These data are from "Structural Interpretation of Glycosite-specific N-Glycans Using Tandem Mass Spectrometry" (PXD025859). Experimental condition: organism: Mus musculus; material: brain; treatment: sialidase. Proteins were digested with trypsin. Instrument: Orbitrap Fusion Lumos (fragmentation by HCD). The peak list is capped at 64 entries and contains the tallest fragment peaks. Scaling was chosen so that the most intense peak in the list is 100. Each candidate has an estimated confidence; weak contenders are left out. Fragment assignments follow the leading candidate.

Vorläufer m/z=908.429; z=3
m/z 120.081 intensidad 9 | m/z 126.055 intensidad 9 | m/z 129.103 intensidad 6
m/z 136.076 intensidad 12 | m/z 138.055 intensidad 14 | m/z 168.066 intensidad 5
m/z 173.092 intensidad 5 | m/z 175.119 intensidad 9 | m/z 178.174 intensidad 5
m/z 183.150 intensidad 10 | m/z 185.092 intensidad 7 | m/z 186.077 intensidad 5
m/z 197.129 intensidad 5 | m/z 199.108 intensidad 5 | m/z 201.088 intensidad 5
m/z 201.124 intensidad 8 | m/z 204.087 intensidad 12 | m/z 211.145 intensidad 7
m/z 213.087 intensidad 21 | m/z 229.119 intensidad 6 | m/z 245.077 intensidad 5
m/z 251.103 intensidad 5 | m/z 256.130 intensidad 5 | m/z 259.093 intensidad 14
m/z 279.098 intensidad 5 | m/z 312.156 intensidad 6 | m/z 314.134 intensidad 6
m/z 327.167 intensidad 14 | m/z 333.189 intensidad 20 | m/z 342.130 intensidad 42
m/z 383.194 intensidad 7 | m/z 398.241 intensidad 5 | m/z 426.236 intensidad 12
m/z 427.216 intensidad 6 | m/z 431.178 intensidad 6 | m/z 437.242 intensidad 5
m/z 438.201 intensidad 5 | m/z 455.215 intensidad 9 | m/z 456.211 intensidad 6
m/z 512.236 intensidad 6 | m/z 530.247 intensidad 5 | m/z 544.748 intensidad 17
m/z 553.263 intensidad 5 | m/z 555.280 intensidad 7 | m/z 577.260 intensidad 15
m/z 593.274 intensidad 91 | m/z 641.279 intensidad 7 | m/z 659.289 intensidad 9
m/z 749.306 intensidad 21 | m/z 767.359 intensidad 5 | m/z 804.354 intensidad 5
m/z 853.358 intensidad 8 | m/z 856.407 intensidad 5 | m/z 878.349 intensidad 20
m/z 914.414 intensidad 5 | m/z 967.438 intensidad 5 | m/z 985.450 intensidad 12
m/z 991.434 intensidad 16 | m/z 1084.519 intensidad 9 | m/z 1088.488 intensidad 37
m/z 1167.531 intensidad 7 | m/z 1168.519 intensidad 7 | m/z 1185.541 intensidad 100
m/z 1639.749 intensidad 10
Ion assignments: 175.119 -> y1, 333.189 -> y3, 577.260 -> y5, 749.306 -> y7, 878.349 -> y8, 991.434 -> y9, 1088.488 -> y10, 544.748 -> y10^2+, 1185.541 -> y11, 593.274 -> y11^2+, 1639.749 -> y15, 229.119 -> b2, 530.247 -> b5, 659.289 -> b6, 914.414 -> b9, 985.450 -> b10, 1084.519 -> b11, 1167.531 -> y11-H2O, 1168.519 -> y11-NH3, 312.156 -> b3-H2O, 383.194 -> b4-H2O, 512.236 -> b5-H2O, 641.279 -> b6-H2O, 967.438 -> b10-H2O, 201.124 -> a2, 173.092 -> int(TA), 183.150 -> int(IP-CO), 185.092 -> int(PS), 197.129 -> int(VP), 201.088 -> int(AE), 211.145 -> int(IP), 213.087 -> int(PD), 245.077 -> int(DE), 256.130 -> int(PSA), 259.093 -> int(EE), 314.134 -> int(EPS), 327.167 -> int(PSAA), 342.130 -> int(PDE), 426.236 -> int(PSAAV), 431.178 -> int(TAEE), 437.242 -> int(EIPP), 455.215 -> int(PDEI)
Peptide: EVTAEEPSAAVPDEIPPLEGDEDASR - 99%
Chemical formula: C114H179N29O48; Monoisotopic mass: 2722.2457 Da; Intensity explained: 81%; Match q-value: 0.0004; Observed mass: 2722.265 Da; Termini: one end was not made by the enzyme